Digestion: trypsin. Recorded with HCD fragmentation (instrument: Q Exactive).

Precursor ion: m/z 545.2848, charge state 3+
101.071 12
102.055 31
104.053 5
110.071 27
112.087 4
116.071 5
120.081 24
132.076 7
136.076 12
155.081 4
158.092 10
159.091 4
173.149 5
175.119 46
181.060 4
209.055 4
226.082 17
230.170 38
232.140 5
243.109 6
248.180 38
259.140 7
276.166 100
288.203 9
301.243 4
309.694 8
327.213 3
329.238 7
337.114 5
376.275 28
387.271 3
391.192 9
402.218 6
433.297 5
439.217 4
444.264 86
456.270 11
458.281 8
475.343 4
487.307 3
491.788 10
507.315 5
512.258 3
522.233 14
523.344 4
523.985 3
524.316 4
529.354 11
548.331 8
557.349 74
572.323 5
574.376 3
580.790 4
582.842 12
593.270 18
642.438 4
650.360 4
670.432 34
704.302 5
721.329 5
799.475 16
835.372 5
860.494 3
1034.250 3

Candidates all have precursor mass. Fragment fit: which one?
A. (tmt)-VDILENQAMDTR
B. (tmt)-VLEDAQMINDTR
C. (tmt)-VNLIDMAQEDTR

Pick A, (tmt)-VDILENQAMDTR. The counts of b and y ions that match are 12 for A, 5 for B and 4 for C.

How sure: 0.99
Explained peaks: 276.166 is y2, 444.264 is b2, 557.349 is b3, 175.119 is y1, 230.170 is cleaved tag, 670.432 is b4, 102.055 is immonium E, 593.270 is y5, 799.475 is b5, 522.233 is y4, 101.071 is immonium Q, 529.354 is a3, 158.092 is y1-NH3, 391.192 is y3, 259.140 is y2-NH3, 329.238 is b1, 243.109 is int NQ, 835.372 is y7, 704.302 is y6-NH3, 104.053 is immonium M, 721.329 is y6, 642.438 is a4, 112.087 is immonium R-NH3, 301.243 is a1